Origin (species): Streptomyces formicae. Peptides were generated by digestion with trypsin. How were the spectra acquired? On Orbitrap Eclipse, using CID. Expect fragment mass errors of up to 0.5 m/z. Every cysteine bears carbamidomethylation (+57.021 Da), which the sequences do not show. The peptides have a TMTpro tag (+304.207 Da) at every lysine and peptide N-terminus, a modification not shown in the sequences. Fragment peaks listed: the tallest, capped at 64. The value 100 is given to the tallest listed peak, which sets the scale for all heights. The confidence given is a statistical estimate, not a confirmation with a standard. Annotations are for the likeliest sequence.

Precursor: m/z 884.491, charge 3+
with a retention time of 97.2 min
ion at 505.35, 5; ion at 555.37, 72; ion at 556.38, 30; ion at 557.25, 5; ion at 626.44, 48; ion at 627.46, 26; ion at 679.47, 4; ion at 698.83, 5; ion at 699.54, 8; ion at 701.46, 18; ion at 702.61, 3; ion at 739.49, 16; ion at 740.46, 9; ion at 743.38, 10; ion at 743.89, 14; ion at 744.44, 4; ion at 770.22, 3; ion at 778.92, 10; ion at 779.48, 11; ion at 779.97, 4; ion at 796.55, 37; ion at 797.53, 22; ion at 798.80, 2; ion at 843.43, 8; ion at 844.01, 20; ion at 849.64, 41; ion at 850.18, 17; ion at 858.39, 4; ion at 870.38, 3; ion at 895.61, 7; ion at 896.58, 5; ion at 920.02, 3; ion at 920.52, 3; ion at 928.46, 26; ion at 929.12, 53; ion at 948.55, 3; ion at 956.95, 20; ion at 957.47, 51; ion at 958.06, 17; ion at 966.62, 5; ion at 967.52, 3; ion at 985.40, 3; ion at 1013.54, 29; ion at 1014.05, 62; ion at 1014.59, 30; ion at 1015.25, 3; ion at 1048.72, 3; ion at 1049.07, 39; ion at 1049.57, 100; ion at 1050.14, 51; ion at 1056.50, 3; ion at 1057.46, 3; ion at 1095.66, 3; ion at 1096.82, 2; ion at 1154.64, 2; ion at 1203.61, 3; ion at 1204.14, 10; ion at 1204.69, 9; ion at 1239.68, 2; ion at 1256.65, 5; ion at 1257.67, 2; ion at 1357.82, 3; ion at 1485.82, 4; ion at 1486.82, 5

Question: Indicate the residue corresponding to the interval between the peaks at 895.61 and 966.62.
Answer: Gap of 71.01 observed, consistent with residue mass 71.04 for alanine (A).

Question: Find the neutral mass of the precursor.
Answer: With 1.00728 as the proton mass, (m/z − 1.00728) × 3 = 2650.451 Da.

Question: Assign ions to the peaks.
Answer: {"b2": 505.35, "y5": 555.37, "y5 M+1": 556.38, "y6": 626.44, "y6 M+1": 627.46, "b4": 701.46, "b4 M+1": 702.61, "y7": 739.49, "y7 M+1": 740.46, "b12 2+": 743.89, "b13 2+": 778.92, "y8": 796.55, "y8 M+1": 797.53, "b14 2+": 843.43, "y9": 895.61, "b16 2+": 928.46, "b17 2+": 957.47, "y10": 966.62, "y10 M+1": 967.52, "b18 2+": 1013.54, "b7": 1014.59, "b19 2+": 1049.07, "y11": 1095.66, "y11 M+1": 1096.82, "b22 2+": 1204.14, "b9": 1256.65, "b9 M+1": 1257.67, "b10": 1357.82, "b12": 1485.82}

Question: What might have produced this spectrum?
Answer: AEPVPESELTGAAEAVGLAPLVAR, probability 0.99

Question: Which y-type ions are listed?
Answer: y5, y6, y7, y8, y9, y10 and y11.

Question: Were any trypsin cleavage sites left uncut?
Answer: It has none.